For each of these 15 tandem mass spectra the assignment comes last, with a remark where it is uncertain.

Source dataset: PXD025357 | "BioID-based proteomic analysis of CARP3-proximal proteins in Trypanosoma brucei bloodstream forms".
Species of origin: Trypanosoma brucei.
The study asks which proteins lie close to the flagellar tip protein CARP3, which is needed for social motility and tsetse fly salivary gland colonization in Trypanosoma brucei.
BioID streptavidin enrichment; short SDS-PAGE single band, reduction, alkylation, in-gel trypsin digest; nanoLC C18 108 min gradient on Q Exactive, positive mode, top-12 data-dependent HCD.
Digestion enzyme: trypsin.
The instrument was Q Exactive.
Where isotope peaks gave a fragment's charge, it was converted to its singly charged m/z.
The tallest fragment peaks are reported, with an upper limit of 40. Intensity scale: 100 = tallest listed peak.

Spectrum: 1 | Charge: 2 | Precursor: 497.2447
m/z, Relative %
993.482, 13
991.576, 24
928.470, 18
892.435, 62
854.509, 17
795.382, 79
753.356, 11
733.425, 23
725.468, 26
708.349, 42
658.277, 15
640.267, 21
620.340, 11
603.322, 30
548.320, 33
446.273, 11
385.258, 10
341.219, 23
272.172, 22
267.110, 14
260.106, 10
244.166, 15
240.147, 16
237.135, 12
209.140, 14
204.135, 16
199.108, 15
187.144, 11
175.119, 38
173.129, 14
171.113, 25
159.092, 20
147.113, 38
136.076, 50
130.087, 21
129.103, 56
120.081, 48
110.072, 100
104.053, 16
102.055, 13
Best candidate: TPSC[Carbamidomethyl]YLPR
Reliability: 99%
Formula: C43H68N12O13S
Monoisotopic mass: 992.4750 Da
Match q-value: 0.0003
Residues the ladder does not order: none
Fragment ions:
136.076 imm Y
171.113 a2
175.119 y1
199.108 b2
272.172 y2
385.258 y3
548.320 y4
708.349 y5
795.382 y6
892.435 y7
993.482 precursor

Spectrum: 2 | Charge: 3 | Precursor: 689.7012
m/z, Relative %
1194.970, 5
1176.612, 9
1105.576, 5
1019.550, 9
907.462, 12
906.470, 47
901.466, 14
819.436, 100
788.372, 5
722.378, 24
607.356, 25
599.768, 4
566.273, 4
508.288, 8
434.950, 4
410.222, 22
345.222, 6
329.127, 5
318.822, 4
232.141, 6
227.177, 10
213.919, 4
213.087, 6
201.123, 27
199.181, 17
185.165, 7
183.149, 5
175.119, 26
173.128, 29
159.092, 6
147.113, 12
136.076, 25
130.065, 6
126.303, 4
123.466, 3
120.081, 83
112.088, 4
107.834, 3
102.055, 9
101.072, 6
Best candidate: LLAGQFAAEFLSPDVYLGR
Reliability: 99%
Formula: C97H147N23O27
Monoisotopic mass: 2066.0837 Da
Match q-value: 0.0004
Residues the ladder does not order: A3-E9
Fragment ions:
101.072 imm Q
102.055 imm E
112.088 imm R-NH3
120.081 imm F
136.076 imm Y
173.128 internal-LS-CO
175.119 y1
199.181 a2
201.123 internal-LS
213.087 internal-PD
227.177 b2
232.141 y2
345.222 y3
410.222 y7^2
508.288 y4
607.356 y5
722.378 y6
819.436 y7
901.466 b9
906.470 y8
1019.550 y9

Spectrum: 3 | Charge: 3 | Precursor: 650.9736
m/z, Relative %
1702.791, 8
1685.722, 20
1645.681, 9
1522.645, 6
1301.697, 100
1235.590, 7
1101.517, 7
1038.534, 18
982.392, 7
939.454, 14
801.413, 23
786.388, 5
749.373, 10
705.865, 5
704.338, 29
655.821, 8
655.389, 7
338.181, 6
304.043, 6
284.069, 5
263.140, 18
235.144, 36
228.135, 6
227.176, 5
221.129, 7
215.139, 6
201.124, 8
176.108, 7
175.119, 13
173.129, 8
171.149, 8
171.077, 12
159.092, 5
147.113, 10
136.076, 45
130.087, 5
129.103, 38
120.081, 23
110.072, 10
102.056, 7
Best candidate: FTSGDDVKTDVYYDAVR
Reliability: 90%
Formula: C86H127N21O31
Monoisotopic mass: 1949.9007 Da
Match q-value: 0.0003
Residues the ladder does not order: F1-T2, S3-K8, T9-V11, Y12-V16
Fragment ions:
120.081 imm F
136.076 imm Y
175.119 y1
221.129 a2
786.388 y6
1101.517 y9
1702.791 y15

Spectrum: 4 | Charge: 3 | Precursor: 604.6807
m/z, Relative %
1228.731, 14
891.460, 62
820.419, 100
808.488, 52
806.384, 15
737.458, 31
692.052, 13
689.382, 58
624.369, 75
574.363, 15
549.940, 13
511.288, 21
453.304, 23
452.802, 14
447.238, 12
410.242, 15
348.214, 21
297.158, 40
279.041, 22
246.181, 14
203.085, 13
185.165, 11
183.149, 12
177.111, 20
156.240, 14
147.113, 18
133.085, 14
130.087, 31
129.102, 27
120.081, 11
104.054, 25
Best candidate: TPQALLIALAMDQSLVK
Reliability: 99%
Formula: C81H142N20O24S
Monoisotopic mass: 1811.0227 Da
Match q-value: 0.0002
Residues the ladder does not order: T1-L5, Q13-L15
Fragment ions:
104.054 imm M
129.102 y1-H2O
130.087 y1-NH3
147.113 y1
203.085 internal-AM
246.181 y2
297.158 internal-PQA
410.242 internal-PQAL
511.288 b5
574.363 y5
624.369 b6
689.382 y6
737.458 b7
808.488 b8
820.419 y7
891.460 y8

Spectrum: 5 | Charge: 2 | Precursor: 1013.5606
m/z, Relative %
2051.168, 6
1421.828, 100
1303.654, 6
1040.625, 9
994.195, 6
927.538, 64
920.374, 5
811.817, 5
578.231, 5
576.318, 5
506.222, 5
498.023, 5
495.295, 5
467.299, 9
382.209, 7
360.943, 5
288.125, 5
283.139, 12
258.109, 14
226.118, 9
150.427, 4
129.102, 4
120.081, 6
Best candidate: DFSVGVPQGVLPPFIIGQR
Reliability: 60%
Competing matches: anything else (40%)
Fragment ions:
120.081 imm F
226.118 internal-PQ
283.139 internal-PQG
382.209 internal-GVPQ
495.295 internal-PQGVL
506.222 b5
927.538 y8
1040.625 y9
1421.828 y13

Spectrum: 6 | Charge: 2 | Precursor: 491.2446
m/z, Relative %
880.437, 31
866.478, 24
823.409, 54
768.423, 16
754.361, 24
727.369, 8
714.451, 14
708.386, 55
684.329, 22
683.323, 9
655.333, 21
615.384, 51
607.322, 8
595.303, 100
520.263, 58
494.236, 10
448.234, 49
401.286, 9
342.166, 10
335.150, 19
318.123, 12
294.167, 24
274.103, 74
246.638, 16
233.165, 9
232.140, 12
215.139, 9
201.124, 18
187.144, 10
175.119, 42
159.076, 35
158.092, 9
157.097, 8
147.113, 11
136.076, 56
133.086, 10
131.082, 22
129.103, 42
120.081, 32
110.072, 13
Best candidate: TGDLFIC[Carbamidomethyl]R
Reliability: 99%
Formula: C42H68N12O13S
Monoisotopic mass: 980.4750 Da
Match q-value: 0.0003
Residues the ladder does not order: none
Fragment ions:
120.081 imm F
131.082 a2
158.092 y1-NH3
159.076 b2
175.119 y1
274.103 b3
318.123 y2-NH3
335.150 y2
448.234 y3
595.303 y4
708.386 y5
823.409 y6
880.437 y7

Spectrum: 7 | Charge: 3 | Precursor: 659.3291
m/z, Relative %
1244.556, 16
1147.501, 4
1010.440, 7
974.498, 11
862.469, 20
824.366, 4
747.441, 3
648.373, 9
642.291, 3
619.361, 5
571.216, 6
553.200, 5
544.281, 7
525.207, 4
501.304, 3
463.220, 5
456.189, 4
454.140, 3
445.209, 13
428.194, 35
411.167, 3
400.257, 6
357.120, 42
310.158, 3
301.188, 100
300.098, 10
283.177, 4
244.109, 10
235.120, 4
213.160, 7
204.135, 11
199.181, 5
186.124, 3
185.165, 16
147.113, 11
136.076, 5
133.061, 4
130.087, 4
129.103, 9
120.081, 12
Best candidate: LVFATSLPHWGDTETSSK
Reliability: 90%
Formula: C89H134N22O29
Monoisotopic mass: 1974.9687 Da
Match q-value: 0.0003
Residues the ladder does not order: L1-V2, F3-L7, G11-S17
Fragment ions:
120.081 imm F
129.103 y1-H2O
130.087 y1-NH3
147.113 y1
185.165 a2
213.160 b2
824.366 y8
1010.440 y9
1147.501 y10
1244.556 y11

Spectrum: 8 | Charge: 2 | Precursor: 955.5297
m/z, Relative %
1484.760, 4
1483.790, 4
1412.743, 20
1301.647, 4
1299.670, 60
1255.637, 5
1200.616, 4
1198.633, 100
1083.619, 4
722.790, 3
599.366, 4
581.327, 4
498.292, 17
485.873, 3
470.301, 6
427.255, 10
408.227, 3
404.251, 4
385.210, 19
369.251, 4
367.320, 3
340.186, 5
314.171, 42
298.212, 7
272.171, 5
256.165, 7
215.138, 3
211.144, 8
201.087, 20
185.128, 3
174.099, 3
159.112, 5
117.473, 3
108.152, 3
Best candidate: AELLAITPFTYVGYVPR
Reliability: 90%
Formula: C92H140N20O24
Monoisotopic mass: 1909.0349 Da
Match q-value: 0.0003
Residues the ladder does not order: A1-E2, P8-V15, P16-R17
Fragment ions:
185.128 internal-LA
201.087 b2
215.138 internal-IT
272.171 y2
298.212 internal-LLA
314.171 b3
427.255 b4
498.292 b5
1198.633 y10
1299.670 y11
1412.743 y12
1483.790 y13

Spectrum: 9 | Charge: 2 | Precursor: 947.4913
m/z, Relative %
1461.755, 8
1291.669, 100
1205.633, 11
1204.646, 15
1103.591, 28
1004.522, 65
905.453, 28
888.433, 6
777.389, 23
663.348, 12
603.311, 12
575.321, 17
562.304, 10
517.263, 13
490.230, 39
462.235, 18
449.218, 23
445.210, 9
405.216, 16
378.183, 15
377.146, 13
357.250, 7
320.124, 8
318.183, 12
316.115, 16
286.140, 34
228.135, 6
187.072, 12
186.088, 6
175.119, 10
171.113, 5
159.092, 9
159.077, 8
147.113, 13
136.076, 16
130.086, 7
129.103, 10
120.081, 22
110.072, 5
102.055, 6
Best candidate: LGDFGISTVVQNTLAC[Carbamidomethyl]AK
Reliability: 99%
Formula: C82H136N22O27S
Monoisotopic mass: 1892.9666 Da
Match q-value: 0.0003
Residues the ladder does not order: L1-G2, C16-A17
Fragment ions:
120.081 imm F
129.103 y1-H2O
130.086 y1-NH3
147.113 y1
171.113 b2
228.135 internal-VQ
286.140 b3
318.183 internal-FGI
320.124 internal-GDF
377.146 internal-GDFG
378.183 y3
405.216 internal-FGIS
449.218 y4
462.235 a5
490.230 b5
562.304 y5
575.321 a6
603.311 b6
663.348 y6
777.389 y7
888.433 y8-NH3
905.453 y8
1004.522 y9
1103.591 y10
1204.646 y11
1291.669 y12
1461.755 y14

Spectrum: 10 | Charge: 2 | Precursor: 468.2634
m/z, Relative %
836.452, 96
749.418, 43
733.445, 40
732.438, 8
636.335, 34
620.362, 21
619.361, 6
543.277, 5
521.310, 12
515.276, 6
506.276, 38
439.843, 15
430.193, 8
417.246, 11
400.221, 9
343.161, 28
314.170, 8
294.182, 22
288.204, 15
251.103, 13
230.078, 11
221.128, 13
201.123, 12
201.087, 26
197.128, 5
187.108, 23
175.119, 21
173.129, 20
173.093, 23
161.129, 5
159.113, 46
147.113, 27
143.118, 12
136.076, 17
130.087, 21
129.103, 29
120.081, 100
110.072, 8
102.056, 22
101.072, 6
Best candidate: VSIDNLFK
Reliability: 99%
Formula: C43H70N10O13
Monoisotopic mass: 934.5124 Da
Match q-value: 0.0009
Residues the ladder does not order: N5-L6
Fragment ions:
120.081 imm F
129.103 y1-H2O
130.087 y1-NH3
147.113 y1
159.113 a2
173.129 internal-SI-CO
187.108 b2
201.123 internal-SI
230.078 internal-DN
294.182 y2
343.161 internal-IDN
430.193 internal-SIDN
521.310 y4
636.335 y5
749.418 y6
836.452 y7

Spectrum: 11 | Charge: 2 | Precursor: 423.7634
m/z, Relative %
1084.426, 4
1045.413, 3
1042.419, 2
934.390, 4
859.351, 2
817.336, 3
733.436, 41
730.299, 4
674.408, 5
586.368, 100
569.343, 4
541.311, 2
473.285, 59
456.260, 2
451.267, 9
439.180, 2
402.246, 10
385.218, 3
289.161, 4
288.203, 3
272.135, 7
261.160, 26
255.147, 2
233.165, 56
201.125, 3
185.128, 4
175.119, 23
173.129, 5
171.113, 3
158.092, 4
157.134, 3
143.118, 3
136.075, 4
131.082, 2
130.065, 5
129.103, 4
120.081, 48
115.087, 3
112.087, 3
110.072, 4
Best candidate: IFIALNR
Reliability: 99%
Formula: C40H67N11O9
Monoisotopic mass: 845.5123 Da
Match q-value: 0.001
Residues the ladder does not order: none
Fragment ions:
112.087 imm R-NH3
120.081 imm F
157.134 internal-IA-CO
158.092 y1-NH3
175.119 y1
185.128 internal-IA
233.165 a2
261.160 b2
272.135 y2-NH3
289.161 y2
385.218 y3-NH3
402.246 y3
456.260 y4-NH3
473.285 y4
569.343 y5-NH3
586.368 y5
733.436 y6

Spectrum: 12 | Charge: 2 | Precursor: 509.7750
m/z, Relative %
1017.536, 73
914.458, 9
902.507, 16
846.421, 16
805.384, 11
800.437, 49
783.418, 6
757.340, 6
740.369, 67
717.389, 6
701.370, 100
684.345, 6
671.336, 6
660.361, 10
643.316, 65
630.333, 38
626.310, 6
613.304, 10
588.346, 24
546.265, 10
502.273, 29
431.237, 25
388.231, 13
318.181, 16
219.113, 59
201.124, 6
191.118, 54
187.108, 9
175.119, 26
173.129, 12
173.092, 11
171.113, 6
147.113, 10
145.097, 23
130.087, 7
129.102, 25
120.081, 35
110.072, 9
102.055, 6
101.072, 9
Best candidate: AFVAQAQQR
Reliability: 99%
Formula: C44H71N15O13
Monoisotopic mass: 1017.5356 Da
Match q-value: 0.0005
Residues the ladder does not order: A1-F2
Fragment ions:
101.072 imm Q
120.081 imm F
171.113 internal-VA
175.119 y1
191.118 a2
219.113 b2
318.181 b3
431.237 y3
502.273 y4
613.304 y5-NH3
630.333 y5
684.345 y6-NH3
701.370 y6
783.418 y7-NH3
800.437 y7

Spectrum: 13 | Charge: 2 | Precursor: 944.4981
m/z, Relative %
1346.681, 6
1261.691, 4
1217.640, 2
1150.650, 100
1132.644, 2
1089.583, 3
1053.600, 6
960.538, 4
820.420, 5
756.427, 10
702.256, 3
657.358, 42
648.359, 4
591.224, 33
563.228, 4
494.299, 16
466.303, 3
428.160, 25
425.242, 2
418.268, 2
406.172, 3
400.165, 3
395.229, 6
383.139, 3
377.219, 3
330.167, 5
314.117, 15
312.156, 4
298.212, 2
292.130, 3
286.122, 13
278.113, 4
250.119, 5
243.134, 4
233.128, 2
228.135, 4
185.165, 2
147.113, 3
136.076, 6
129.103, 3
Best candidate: LESLVEQEAQLTEGLTK
Reliability: 90%
Formula: C81H138N20O31
Monoisotopic mass: 1886.9837 Da
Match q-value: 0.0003
Residues the ladder does not order: L1-E2, L4-V5, A9-L11, T12-E13, G14-T16
Fragment ions:
129.103 y1-H2O
147.113 y1
243.134 b2
312.156 b3-H2O
330.167 b3
418.268 y4
425.242 b4-H2O
648.359 y6
960.538 y9
1089.583 y10
1217.640 y11
1346.681 y12

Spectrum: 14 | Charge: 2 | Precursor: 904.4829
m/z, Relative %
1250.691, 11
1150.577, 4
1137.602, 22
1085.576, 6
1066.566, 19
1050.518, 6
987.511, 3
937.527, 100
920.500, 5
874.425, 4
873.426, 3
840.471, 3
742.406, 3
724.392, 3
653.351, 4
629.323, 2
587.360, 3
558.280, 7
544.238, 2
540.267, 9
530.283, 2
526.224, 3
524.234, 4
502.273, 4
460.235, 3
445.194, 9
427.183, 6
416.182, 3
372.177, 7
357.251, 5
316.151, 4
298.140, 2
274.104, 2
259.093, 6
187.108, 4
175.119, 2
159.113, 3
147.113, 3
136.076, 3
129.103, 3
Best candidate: SVEELLAEPPQIAQQR
Reliability: 99%
Formula: C78H130N22O27
Monoisotopic mass: 1806.9476 Da
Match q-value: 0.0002
Residues the ladder does not order: S1-V2, P10-I12, A13-Q15
Fragment ions:
159.113 a2
175.119 y1
187.108 b2
259.093 internal-EE
298.140 b3-H2O
316.151 b3
372.177 internal-EEL
427.183 b4-H2O
445.194 b4
502.273 y4
530.283 a5
540.267 b5-H2O
558.280 b5
653.351 b6-H2O
724.392 b7-H2O
742.406 b7
840.471 y7
920.500 y8-NH3
937.527 y8
1066.566 y9
1137.602 y10
1250.691 y11

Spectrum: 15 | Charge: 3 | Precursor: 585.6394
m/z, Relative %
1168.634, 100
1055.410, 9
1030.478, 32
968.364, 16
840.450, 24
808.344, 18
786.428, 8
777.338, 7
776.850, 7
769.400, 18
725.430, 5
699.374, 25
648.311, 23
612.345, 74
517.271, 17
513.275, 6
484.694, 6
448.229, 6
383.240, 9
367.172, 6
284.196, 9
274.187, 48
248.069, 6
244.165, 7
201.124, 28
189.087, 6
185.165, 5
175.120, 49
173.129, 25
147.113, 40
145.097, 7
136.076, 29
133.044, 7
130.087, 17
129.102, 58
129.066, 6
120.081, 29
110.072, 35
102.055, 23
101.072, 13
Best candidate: TARPSVSSEDITQHVK
Reliability: 90%
Formula: C73H123N23O27
Monoisotopic mass: 1753.8959 Da
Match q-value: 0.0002
Residues the ladder does not order: T1-S5, S8-E9, I11-Q13, H14-V15
Fragment ions:
101.072 imm Q
102.055 imm E
110.072 imm H
129.102 y1-H2O
130.087 y1-NH3
145.097 a2
147.113 y1
367.172 internal-TQH
383.240 y3
513.275 b5
612.345 b6
699.374 b7
725.430 y6
840.450 y7
1030.478 b10